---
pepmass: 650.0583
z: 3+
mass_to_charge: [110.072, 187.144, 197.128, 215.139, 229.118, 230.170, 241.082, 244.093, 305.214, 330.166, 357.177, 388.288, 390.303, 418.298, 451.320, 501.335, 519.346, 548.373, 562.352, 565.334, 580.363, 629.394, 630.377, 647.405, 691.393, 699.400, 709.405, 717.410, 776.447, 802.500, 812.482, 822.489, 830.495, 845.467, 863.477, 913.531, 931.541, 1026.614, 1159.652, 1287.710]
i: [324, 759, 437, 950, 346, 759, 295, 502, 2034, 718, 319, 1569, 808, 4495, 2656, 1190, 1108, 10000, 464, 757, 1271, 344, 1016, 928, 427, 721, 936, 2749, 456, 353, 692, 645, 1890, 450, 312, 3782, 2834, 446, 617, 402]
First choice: (tmtpro)-LPDSITLDQIPK(tmtpro)
Est. probability: 99%
Calculated monoisotopic mass: 1947.1538 Da; From protein: Intercellular adhesion molecule 3-like (LOC103061947, A0A9F2WLW4); Organism: Python bivittatus; Order taken from the database: P2-D3, L7-D8
Marked peaks:
mz,ion
451.320,y1
548.373,y2
418.298,b1
630.377,b3
717.410,b4
830.495,b5
931.541,b6
1159.652,b8
1287.710,b9
699.400,b4-H2O
812.482,b5-H2O
913.531,b6-H2O
1026.614,b7-H2O
390.303,a1
802.500,a5
187.144,internal IT-CO
197.128,internal IT-H2O
215.139,internal IT
229.118,internal LD
244.093,internal DQ
330.166,internal TLD
357.177,internal LDQ
305.214,whole tag

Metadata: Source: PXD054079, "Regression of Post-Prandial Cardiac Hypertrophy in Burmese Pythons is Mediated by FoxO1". Organism of origin: Python bivittatus. Proteolysis: trypsin. MS/MS acquired on Q Exactive HF-X. Fragment peaks have been charge-reduced to 1+ wherever their charge could be determined.